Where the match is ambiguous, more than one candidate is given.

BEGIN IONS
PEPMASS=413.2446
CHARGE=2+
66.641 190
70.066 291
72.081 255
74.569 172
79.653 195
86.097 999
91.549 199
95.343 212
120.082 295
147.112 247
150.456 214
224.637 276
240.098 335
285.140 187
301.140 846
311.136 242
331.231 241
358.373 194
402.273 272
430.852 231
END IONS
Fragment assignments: Imm-L/I at 86.097, y(1) at 147.112, b(2) at 240.098, b(3) at 311.136, y(3) at 331.231, y(4) at 402.273
What it could be: {"(pyro)-QQALAALK": "98%"}
Modifications: cyclisation to pyroglutamate on the N-terminus | Chemical formula: C37H64N10O11 | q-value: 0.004 | Measured neutral mass: 824.475 Da | Residues whose order the peaks leave open: Q1-Q2, A6-L7

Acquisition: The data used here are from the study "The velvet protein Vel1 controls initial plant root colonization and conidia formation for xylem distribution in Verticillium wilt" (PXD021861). Organism: Verticillium dahliae JR2. Conditions of this sample: strain: JR2; material: mycelium; medium: potato dextrose medium; time: 72 h growth; extract: GFP-Trap affinity pull-down. Cleaved with trypsin. Mass spectrometer used: Q Exactive HF. Where isotope peaks gave a fragment's charge, it was converted to its singly charged m/z.